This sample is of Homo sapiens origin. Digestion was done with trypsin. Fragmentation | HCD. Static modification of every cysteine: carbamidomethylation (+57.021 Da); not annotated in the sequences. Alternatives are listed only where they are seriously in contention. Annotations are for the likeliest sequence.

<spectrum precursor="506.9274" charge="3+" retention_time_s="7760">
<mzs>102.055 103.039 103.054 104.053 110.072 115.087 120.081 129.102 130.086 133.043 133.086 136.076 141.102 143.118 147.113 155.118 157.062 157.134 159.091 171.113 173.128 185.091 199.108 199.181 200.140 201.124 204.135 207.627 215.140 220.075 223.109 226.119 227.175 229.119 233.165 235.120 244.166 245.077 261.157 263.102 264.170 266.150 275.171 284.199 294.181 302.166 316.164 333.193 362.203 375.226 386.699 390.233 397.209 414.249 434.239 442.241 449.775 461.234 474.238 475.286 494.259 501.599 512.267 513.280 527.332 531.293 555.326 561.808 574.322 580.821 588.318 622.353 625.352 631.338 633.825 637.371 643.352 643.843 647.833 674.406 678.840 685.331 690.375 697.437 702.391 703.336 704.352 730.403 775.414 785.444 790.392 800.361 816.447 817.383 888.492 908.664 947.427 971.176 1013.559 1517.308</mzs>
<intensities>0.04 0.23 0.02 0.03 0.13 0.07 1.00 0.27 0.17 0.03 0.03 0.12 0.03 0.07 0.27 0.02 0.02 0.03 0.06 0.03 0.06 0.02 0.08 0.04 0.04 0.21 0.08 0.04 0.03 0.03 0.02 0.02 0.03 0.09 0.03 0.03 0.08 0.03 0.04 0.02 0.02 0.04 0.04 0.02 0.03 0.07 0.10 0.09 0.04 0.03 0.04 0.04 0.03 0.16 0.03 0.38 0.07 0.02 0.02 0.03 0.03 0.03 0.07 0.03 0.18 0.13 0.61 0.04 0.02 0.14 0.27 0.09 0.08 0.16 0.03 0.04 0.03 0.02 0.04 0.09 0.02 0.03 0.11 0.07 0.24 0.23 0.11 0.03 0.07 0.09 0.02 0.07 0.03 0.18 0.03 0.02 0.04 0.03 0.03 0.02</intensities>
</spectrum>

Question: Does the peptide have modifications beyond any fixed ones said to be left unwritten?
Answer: Yes, it is modified: deamidation on N8.

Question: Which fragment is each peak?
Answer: 120.081: immonium F, 555.326: b5, 442.241: b4, 147.113: y1, 129.102: y1-H2O, 588.318: y5, 702.391: b6, 703.336: y6, 817.383: y7, 527.332: a5, 130.086: y1-NH3, 414.249: a4, 531.293: y4, 316.164: y2-NH3, 333.193: y2, 199.108: int(PT), 143.118: int(GI-CO), 800.361: y7-NH3, 159.091: immonium W, 199.181: int(II-CO), 947.427: y8-NH3, 266.150: y4²⁺, 685.331: y6-H2O, 434.239: y3, 513.280: y4-H2O, 227.175: int(II), 171.113: int(GI), 284.199: int(GII)

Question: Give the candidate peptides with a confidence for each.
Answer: DRGIIFNN[Deamidated]GPTWK
Certainty: confident
Probable second peptide in the scan: EMRILM[Oxidation]VGLDAAGK (3+, m/z 507.27): 204.135: y2, 275.171: y3, 461.234: y5, 574.322: y6, 631.338: y7, 790.392: b6